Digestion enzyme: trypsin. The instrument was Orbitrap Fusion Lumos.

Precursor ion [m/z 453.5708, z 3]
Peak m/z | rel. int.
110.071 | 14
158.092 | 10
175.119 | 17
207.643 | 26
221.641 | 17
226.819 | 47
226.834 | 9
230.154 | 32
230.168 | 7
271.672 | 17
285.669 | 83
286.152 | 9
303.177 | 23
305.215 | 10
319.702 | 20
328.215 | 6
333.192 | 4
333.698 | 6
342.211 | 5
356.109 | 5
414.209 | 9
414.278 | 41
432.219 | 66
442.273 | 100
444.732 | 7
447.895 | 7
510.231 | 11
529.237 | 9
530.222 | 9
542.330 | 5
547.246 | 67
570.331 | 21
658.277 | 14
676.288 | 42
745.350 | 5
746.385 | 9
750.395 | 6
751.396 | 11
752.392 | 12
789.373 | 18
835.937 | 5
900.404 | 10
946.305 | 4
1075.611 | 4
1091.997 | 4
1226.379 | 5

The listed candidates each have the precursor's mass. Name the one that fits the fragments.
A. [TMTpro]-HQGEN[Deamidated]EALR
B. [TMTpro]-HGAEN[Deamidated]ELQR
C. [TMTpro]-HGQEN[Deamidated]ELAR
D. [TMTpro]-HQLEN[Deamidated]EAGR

D, sequence [TMTpro]-HQLEN[Deamidated]EAGR. Per candidate, the matched b and y ions number 6 for A, 7 for B, 3 for C and 11 for D.

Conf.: 0.99
Marked peaks:
H immonium 110.071
y1-NH3 158.092
y1 175.119
b1++ 221.641
b2++ 285.669
y3-NH3 286.152
y3 303.177
intact tag 305.215
b3-NH3++ 333.698
b3++ 342.211
y4-H2O 414.209
a1 414.278
y4 432.219
b1 442.273
p-NH3+++ 447.895
y5-H2O 529.237
y5-NH3 530.222
y5 547.246
b2 570.331
y6-H2O 658.277
y6 676.288
y7 789.373
y8-NH3 900.404